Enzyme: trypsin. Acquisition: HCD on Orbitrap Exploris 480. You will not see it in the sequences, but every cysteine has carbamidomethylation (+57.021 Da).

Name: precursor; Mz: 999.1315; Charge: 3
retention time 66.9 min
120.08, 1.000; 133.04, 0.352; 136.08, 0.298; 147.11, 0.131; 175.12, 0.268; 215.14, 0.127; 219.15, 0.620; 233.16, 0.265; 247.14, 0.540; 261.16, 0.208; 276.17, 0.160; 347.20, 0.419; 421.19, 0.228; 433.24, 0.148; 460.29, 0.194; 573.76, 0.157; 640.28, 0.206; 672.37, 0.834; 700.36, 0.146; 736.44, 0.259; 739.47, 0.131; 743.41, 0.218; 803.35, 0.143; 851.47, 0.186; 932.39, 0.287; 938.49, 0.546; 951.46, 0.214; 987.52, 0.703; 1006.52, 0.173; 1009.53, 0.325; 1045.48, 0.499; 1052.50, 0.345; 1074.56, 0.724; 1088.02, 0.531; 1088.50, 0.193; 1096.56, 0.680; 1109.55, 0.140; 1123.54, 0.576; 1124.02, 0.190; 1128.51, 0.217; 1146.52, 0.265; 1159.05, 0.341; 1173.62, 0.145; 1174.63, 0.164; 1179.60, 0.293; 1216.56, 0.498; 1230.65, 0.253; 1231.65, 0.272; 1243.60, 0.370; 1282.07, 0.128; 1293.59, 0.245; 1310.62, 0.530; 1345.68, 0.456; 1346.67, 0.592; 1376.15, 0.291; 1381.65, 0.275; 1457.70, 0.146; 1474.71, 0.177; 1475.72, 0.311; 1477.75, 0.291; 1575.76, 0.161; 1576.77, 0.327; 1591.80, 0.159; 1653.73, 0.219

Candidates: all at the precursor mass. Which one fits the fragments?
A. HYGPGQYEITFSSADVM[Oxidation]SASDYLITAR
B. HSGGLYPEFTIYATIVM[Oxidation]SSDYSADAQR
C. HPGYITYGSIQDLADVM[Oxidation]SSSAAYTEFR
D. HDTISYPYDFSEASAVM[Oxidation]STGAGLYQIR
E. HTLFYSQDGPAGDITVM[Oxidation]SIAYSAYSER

Option A.

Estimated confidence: 99%
Interpreted peaks:
y1 +R	175.12
y3 +TA	347.20
y4 +I	460.29
y6 +YL	736.44
y7 +D	851.47
y8 +S	938.49
y9 +A	1009.53
y10 +S	1096.56
y11 +M[Oxidation]	1243.60
y13 +DV	1457.70
b6	640.28
b7 +Y	803.35
b8 +E	932.39
b9 +I	1045.48
b10 +T	1146.52
b10(2+)	573.76
b11 +F	1293.59
b15	1653.73
y11-CH4SO	1179.60
y20-H2O(2+)	1088.02
y20-NH3(2+)	1088.50
y24-H2O(2+)	1310.62
b10-H2O	1128.51
F immonium	120.08
Y immonium	136.08